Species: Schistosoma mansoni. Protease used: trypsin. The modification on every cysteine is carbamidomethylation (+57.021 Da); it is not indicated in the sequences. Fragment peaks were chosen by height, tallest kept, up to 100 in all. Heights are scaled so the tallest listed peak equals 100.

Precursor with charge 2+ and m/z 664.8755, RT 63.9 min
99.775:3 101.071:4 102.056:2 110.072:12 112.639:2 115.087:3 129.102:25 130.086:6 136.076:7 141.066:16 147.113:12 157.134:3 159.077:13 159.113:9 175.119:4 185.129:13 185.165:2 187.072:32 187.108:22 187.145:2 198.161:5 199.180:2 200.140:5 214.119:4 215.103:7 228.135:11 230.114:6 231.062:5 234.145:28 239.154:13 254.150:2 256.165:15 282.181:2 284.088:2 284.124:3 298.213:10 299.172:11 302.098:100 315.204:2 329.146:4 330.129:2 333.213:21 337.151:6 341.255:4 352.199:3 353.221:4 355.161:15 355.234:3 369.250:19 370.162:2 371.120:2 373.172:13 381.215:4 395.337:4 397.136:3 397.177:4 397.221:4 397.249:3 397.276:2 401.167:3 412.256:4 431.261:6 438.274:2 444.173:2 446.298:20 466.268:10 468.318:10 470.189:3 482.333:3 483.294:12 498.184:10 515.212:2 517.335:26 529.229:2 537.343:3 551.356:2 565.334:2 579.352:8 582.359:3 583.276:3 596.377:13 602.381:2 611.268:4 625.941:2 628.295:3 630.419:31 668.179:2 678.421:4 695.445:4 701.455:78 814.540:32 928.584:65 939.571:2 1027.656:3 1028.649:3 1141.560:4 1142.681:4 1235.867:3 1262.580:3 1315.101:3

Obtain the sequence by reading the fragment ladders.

With a charge of 2+, the precursor at m/z 664.8755 amounts to 1327.736 Da as a neutral molecule.

y ladder, read from the C-terminal end, beginning with water plus a proton (19.018):
y1 147.113: +128.095 = K
y2 234.145: +87.032 = S
y3 333.213: +99.068 = V
y4 446.298: +113.085 = L/I
y5 517.335: +71.037 = A
y6 630.419: +113.084 = L/I
y7 701.455: +71.036 = A
y8 814.540: +113.085 = L/I
y9 928.584: +114.044 = N
y10 1027.656: +99.072 = V
y11 1142.681: +115.025 = D
Delta mass, final y ion to intact peptide (MH+): 186.06 = a gap that may be W, or A + D, or E + G (this step gives no order)

In the b series, reading runs from the N-terminus and begins at a proton (1.007):
b(n) 187.072: +186.065 = a gap that may be W, or A + D, or E + G (this step gives no order)
b(n) 302.098: +115.026 = D
b(n) 401.167: +99.069 = V
b(n) 515.212: +114.045 = N
b(n) 628.295: +113.083 = L/I

These singly charged ions give only part of the sequence: [gap 186.065]DVNLALALVSK. L = Leu or Ile.

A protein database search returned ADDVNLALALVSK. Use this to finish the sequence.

AD weighs 186.064, for the gap of 186.065.
Total: 1327.735 Da calculated, 1327.736 Da from the precursor.

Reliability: very strong, 99%
Labelled peaks: {"147.113": "y1", "234.145": "y2", "333.213": "y3", "446.298": "y4", "517.335": "y5", "630.419": "y6", "701.455": "y7", "814.540": "y8", "928.584": "y9", "1027.656": "y10", "1142.681": "y11", "187.072": "b2", "302.098": "b3", "401.167": "b4", "515.212": "b5", "628.295": "b6", "129.102": "y1-H2O", "130.086": "y1-NH3", "315.204": "y3-H2O", "284.088": "b3-H2O", "498.184": "b5-NH3", "611.268": "b6-NH3", "159.077": "a2", "373.172": "a4", "157.134": "internal LA-CO", "159.113": "internal VS-CO", "185.129": "internal LA", "187.108": "internal VS", "200.140": "internal NL-CO", "214.119": "internal VN", "215.103": "internal DV", "228.135": "internal NL", "231.062": "internal DD", "256.165": "internal ALA", "298.213": "internal LAL", "299.172": "internal NLA", "329.146": "internal DVN", "330.129": "internal DDV", "369.250": "internal LALA", "412.256": "internal NLAL", "444.173": "internal DDVN"}